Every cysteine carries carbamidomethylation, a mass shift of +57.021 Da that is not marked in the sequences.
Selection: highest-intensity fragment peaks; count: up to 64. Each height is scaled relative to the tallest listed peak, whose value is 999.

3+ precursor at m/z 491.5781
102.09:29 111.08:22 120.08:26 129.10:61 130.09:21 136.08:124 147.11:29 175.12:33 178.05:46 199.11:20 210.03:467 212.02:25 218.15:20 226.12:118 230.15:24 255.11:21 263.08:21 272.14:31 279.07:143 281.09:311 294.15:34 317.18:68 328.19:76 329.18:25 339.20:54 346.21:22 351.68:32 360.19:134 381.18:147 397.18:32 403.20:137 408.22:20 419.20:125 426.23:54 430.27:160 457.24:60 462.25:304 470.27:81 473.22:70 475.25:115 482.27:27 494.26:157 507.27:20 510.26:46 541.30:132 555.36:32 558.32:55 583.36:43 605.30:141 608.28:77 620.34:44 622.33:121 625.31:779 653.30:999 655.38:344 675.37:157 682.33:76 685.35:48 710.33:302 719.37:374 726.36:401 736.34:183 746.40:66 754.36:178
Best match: RDFAYTPQISM(ox)K 0.99
Chemical formula: C65H101N17O20S | Monoisotopic mass: 1471.7130 Da | Error: -0.3 ppm | Bonds covered: 9 of 11 | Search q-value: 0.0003 | From protein: 3-beta hydroxysteroid dehydrogenase/isomerase domain-containing protein (CHLRE_12g518650v5, A8J664) | Position in protein: 353-364 | Precursor neutral mass: 1471.712 Da
Matched peaks: b5 at 653.30 | a5 at 625.31 | a6 at 726.36 | y6 at 719.37 | y6-64 at 655.38 | b6-18 at 736.34 | b6 at 754.36 | y4-64 at 430.27 | y4 at 494.26 | y3 at 381.18 | y5-17 at 605.30 | y6^2 at 360.19 | b3 at 419.20 | imm Y at 136.08 | y5 at 622.33 | y6-64^2 at 328.19 | b4-17 at 473.22 | y3-64 at 317.18 | y1-18 at 129.10 | y5-64 at 558.32 | internal PQIS at 426.23 | internal PQI at 339.20 | y2 at 294.15 | y6-17^2 at 351.68 | b2 at 272.14 | y1 at 147.11 | imm F at 120.08 | internal QIS at 329.18 | y2-64 at 230.15 | b2-17 at 255.11 | y1-17 at 130.09

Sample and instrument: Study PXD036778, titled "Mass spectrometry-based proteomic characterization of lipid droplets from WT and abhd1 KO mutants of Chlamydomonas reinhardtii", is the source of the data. Origin (species): Chlamydomonas reinhardtii. Digestion enzyme: trypsin. Spectra from Q Exactive HF.